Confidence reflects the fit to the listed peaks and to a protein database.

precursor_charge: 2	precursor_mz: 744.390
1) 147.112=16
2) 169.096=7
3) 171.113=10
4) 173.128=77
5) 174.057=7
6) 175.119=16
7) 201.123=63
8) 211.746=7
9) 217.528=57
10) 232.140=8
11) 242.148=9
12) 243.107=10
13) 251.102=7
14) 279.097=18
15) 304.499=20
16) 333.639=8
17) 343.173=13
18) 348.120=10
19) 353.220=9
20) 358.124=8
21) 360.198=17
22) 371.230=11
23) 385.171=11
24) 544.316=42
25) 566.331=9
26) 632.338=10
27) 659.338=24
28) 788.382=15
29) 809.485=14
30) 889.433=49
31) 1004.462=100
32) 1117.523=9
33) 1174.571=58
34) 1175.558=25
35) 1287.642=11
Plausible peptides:
* SLLGIDTEDAIQGR: confident
Modified residues: none
Molecular formula: C62H106N18O24
Calculated monoisotopic mass: 1486.7627 Da
Backbone bonds with an ion: 11 of 13
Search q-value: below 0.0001
Protein: Centromere protein F (CENPF, P49454)
Measured neutral mass: 1486.765 Da
Stretches of unproven order: S1-L2, A10-I11
Annotation:
1004.462,y9
173.128,a2
201.123,b2
1174.571,y11
889.433,y8
544.316,y5
659.338,y6
360.198,y3
175.119,y1
788.382,y7
343.173,y3-NH3
1287.642,y12
371.230,b4
171.113,int(LG)
242.148,int(IQ)
353.220,b4-H2O
232.140,y2

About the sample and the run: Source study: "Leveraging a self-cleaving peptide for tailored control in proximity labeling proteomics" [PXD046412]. The specimen is from Homo sapiens. Conditions of this sample: material: cells; extract: streptavidin pull-down of biotinylated proteins. The proteins underwent trypsin digestion. The mass spectrometer was Q Exactive HF. Note that fragments of known charge are reported as if singly charged.